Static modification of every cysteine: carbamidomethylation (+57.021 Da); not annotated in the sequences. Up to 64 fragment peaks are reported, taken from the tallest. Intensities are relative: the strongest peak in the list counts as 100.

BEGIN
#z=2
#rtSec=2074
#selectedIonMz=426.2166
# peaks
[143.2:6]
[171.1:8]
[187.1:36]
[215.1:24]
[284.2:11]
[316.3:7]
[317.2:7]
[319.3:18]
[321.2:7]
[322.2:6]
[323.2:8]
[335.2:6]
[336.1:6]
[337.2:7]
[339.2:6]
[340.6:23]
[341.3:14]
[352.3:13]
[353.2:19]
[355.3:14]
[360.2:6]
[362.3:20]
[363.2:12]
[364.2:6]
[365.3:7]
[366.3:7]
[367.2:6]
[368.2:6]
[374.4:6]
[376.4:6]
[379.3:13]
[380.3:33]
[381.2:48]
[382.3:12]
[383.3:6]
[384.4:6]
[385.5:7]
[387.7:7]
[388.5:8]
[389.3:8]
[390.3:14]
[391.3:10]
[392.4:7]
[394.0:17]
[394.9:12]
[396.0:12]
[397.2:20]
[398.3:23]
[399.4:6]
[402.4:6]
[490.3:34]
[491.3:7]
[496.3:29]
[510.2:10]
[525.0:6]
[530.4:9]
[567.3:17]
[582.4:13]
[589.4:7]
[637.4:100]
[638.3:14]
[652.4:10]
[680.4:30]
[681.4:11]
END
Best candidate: DVFGATNK (0.90)
Formula: C37H58N10O13
Mass error: +0.2 ppm
Share of listed intensity explained: 28%
Bond coverage: 2 of 7
From protein: Hydroxymethylglutaryl-coenzyme A synthase N-terminal domain-containing protein (TCDM_09531, V5B9Q1)
Organism: Trypanosoma cruzi
Order not shown by the fragments: D1-V2, G4-K8
Fragment assignments: 187.1 -> a2, 215.1 -> b2, 319.3 -> y6^2+, 362.3 -> y3 or b3, 490.3 -> y5, 491.3 -> y5 iso1, 637.4 -> y6, 638.3 -> y6 iso1

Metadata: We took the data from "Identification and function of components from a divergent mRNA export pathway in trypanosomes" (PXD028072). Taxonomy: Trypanosoma cruzi Dm28c. The sample: strain: Dm28c; treatment: pull-down bait TcSub2. The protease here was trypsin. The mass spectrometer used for acquisition was LTQ Orbitrap XL ETD. Expect fragment mass errors of up to 0.5 m/z.